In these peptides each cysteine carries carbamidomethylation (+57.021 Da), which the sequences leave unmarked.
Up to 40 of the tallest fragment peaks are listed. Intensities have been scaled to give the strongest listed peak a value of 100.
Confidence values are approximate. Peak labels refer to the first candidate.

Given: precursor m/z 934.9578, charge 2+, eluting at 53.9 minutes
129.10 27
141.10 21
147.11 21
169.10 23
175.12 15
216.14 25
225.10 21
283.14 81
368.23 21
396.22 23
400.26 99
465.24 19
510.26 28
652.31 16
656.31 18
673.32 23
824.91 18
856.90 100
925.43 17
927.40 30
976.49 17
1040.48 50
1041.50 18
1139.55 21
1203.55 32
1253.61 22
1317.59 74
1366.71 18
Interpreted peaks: y1 +K at 147.11 | y6 at 652.31 | y8 +QM[Oxidation] at 927.40 | y9 +I at 1040.48 | y10 +Y at 1203.55 | y11 +N at 1317.59 | y15^2 at 856.90 | y9-CH4SO at 976.49 | y10-CH4SO at 1139.55 | y15-CH4SO^2 at 824.91 | a2 at 129.10 | int. PAN at 283.14 | int. PANL at 396.22 | int. PANLN at 510.26 | int. PANLNY at 673.32
Putative peptide: GVPANLNYIQM[Oxidation]STTTDK (confidence 90%)
Mods: oxidation on M11; Formula: C79H129N21O29S; Precursor mass error: +1.3 ppm; Backbone bonds with an ion: 7 of 16; From protein: Bee-milk protein (100116091, A0A7M6UFA6); Protein's organism: Nasonia vitripennis

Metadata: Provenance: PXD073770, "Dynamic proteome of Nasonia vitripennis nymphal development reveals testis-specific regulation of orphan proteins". The sample derives from Nasonia vitripennis. Protease used: trypsin. Acquired on Q Exactive HF.